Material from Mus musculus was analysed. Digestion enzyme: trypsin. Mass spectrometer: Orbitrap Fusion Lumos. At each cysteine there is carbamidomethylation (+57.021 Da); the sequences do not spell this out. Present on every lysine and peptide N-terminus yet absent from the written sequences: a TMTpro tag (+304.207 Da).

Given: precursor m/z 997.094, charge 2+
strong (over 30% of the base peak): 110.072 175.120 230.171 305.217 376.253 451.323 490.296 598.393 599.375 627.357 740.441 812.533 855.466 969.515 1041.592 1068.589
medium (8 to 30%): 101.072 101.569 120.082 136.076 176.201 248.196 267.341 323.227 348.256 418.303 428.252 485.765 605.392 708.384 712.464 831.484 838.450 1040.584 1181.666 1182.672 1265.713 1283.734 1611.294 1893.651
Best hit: ANHLDNVITIFK
P(correct): 0.99
Modifications: only the fixed ones
Theoretical neutral mass: 1992.1653 Da
Share of listed intensity explained: 62%
Source protein: Protein arginine N-methyltransferase 8 (Prmt8, Q6PAK3)
Observed mass: 1992.173 Da
Peak labels:
mz,ion
451.323,y1
110.072,Imm-H
490.296,b2
969.515,b6
627.357,b3
855.466,b5
305.217,whole tag
598.393,y2
376.253,b1
1068.589,b7
812.533,y4
740.441,b4
1182.672,b8 13C
428.252,internal NVIT
1040.584,a7
1181.666,b8
348.256,a1
120.082,Imm-F
838.450,b5-NH3